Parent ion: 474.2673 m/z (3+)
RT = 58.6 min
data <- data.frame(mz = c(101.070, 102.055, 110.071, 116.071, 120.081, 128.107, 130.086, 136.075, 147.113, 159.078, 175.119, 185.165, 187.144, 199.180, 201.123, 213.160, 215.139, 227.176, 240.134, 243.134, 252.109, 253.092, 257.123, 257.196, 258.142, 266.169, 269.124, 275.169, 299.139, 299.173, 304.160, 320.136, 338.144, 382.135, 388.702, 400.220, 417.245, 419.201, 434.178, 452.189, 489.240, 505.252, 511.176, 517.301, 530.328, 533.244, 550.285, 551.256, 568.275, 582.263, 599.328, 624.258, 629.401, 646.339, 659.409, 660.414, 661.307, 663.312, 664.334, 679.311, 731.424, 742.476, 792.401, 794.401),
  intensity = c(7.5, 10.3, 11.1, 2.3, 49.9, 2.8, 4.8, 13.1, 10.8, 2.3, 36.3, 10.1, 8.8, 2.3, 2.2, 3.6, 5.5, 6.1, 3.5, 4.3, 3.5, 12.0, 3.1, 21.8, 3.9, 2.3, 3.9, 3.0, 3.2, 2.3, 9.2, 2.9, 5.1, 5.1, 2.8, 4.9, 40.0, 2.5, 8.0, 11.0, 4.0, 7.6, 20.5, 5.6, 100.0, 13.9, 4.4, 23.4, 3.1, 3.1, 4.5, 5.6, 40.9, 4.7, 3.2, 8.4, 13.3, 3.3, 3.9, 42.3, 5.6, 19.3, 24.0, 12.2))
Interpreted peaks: 175.119 [y1 +R], 304.160 [y2 +E], 417.245 [y3 +L], 530.328 [y4 +I], 629.401 [y5 +V], 742.476 [y6 +L], 338.144 [b3 +EAH], 452.189 [b4 +N], 551.256 [b5 +V], 679.311 [b6 +Q], 792.401 [b7 +L], 400.220 [y3-NH3], 320.136 [b3-H2O], 434.178 [b4-H2O], 533.244 [b5-H2O], 661.307 [b6-H2O], 102.055 [a1], 185.165 [int(LV-CO)], 199.180 [int(IL-CO)], 213.160 [int(LV)], 215.139 [int(LE-CO)], 227.176 [int(IL)], 243.134 [int(LE)], 252.109 [int(HN)], 101.070 [immonium Q], 110.071 [immonium H]
Possible identities:
1. EAHNVQLVILER, confident
Modifications: none; Share of listed intensity explained: 63%; Backbone bonds with an ion: 9 of 11; Precursor neutral mass: 1419.780 Da
Probable second peptide in the scan: DHEEIFEEIQK, 3+, precursor 472.89. Ions: 147.113 [y1], 253.092 [b2], 275.169 [y2], 382.135 [b3], 511.176 [b4], 624.258 [b5], 646.339 [y5]

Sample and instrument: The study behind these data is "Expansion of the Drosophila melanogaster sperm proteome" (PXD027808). The biological source of the sample is Drosophila melanogaster. Sample conditions: strain: w1118; material: sperm from seminal vesicles; time: 7 days old; medium: cornmeal medium. Digested with trypsin. The instrument used was Q Exactive.